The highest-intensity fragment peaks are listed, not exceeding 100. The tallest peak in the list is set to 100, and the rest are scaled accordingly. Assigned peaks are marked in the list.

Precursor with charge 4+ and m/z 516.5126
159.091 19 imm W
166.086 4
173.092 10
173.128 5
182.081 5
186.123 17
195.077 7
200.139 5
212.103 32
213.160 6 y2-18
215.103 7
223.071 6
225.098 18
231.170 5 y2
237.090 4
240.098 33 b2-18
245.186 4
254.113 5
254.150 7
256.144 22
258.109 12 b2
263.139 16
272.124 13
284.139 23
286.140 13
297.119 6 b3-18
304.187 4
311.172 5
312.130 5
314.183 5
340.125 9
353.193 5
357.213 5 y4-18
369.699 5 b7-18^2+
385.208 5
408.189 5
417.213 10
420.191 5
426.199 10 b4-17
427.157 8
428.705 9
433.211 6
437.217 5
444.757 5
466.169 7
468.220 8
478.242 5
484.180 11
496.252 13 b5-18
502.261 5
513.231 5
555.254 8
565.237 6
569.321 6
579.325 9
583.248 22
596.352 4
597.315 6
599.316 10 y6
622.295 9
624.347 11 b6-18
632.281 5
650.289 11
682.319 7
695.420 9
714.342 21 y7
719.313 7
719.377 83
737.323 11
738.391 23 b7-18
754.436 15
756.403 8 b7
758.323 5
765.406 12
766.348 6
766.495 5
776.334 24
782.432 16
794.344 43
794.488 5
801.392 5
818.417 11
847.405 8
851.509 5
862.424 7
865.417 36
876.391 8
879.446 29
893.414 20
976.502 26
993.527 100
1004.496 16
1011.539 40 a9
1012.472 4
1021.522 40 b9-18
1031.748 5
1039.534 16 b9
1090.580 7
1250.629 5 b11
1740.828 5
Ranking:
1) EQGKAKNPWPNVDSHSGVL - strong
Modifications: none
Backbone bonds with an ion: 7 of 18
Taxon: Caenorhabditis elegans
Residues the ladder does not order: E1-Q2, G3-N7, P8-W9, P10-N11, S14-G17, V18-L19

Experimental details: The sample originates from Caenorhabditis elegans. Recorded for this sample: strain: syp-4::ha(ie29); gfp::cosa-1(meIs8); genotype: HA-tagged SYP-4, GFP-tagged COSA-1; material: meiotic nuclei from germline; time: young adult (48 hours after L1); medium: peptone-enriched nematode growth medium with E. coli OP50; treatment: bait: anti-HA antibody (SYP-4::HA); extract: anti-HA immunoprecipitation, in-gel digestion. Peptides were produced with chymotrypsin as the protease.